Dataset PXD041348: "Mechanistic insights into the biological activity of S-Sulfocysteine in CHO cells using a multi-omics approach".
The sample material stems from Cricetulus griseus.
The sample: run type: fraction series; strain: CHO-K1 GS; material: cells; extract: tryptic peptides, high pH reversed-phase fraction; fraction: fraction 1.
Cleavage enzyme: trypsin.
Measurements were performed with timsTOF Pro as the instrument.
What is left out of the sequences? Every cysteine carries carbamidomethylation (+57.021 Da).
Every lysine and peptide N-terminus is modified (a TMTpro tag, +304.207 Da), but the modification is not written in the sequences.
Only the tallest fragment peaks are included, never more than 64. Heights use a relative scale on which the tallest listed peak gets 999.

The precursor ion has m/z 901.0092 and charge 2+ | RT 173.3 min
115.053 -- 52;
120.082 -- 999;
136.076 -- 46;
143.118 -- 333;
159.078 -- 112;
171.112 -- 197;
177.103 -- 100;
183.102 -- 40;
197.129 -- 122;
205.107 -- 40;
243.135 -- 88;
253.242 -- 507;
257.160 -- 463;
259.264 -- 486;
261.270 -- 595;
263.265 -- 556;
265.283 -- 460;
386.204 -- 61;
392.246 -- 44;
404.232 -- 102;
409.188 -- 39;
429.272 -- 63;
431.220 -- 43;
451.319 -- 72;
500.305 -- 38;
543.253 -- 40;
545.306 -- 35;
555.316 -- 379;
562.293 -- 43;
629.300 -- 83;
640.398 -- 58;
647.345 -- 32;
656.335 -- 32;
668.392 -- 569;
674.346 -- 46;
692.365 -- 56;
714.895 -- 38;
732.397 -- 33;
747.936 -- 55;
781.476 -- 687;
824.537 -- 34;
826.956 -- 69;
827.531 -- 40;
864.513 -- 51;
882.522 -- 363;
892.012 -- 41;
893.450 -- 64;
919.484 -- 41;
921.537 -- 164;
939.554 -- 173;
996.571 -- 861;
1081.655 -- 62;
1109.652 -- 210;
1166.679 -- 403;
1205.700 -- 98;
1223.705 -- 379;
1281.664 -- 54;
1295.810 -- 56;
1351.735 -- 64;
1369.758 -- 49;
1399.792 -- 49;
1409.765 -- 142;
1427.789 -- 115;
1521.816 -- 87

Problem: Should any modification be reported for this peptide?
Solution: None.

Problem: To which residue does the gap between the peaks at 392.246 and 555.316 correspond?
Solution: The spacing comes out at 163.070. That corresponds to tyrosine (Y), residue mass 163.063.

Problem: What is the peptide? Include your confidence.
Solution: SYIITGGLGGFGLEL (confidence 0.99)

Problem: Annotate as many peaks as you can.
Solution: 120.082 imm(F), 996.571 b7, 781.476 b4, 668.392 b3, 1166.679 b9, 1223.705 b10, 555.316 b2, 882.522 b5, 143.118 int. GL-CO, 1109.652 b8, 171.112 int. GL, 939.554 b6, 921.537 b6-H2O, 1409.765 y14, 1427.789 b12, 159.078 int. TG, 1205.700 b10-H2O, 243.135 y2-H2O, 1081.655 a8, 640.398 a3, 692.365 y7, 864.513 b5-H2O, 1399.792 a12, 136.076 imm(Y), 674.346 y7-H2O, 392.246 b1, 919.484 y10, 892.012 parent-H2O(2+)

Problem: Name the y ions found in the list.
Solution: y7, y10 and y14.

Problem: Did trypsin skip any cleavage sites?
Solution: No missed sites.